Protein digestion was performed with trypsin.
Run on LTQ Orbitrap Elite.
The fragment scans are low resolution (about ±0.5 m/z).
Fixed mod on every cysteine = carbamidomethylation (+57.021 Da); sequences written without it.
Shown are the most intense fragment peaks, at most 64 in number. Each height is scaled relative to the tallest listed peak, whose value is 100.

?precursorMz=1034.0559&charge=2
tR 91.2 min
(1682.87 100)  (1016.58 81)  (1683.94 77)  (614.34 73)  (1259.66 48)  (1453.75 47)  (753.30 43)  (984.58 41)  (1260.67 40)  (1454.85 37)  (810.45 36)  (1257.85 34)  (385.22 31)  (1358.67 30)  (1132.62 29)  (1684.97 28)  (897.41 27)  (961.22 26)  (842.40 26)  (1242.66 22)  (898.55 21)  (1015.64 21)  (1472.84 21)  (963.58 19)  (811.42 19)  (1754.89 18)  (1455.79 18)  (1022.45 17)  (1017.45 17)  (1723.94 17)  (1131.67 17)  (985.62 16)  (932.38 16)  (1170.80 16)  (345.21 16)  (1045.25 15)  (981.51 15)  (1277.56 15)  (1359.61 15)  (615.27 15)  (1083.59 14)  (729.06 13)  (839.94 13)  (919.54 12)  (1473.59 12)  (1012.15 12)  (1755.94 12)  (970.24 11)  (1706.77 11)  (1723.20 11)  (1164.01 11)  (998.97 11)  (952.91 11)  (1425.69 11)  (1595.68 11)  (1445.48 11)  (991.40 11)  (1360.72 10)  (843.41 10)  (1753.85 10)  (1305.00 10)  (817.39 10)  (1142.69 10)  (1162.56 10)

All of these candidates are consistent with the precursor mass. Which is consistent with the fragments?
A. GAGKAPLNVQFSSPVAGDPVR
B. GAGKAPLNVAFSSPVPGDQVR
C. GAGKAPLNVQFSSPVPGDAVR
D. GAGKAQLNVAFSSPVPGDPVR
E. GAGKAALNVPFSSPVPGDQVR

C.

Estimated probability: 99%
Assigned peaks: 345.21 y3, 385.22 b5, 614.34 y6, 615.27 y6 M+1, 810.45 y8, 811.42 y8 M+1, 897.41 y9, 919.54 b10-17, 961.22 y19-18^2, 970.24 y19^2, 984.58 y10, 985.62 y10 M+1, 1083.59 b11, 1131.67 y11, 1242.66 y12-17, 1257.85 b13, 1259.66 y12, 1260.67 y12 M+1, 1358.67 y13, 1359.61 y13 M+1, 1453.75 b15, 1454.85 b15 M+1, 1472.84 y14, 1682.87 y16, 1683.94 y16 M+1, 1753.85 y17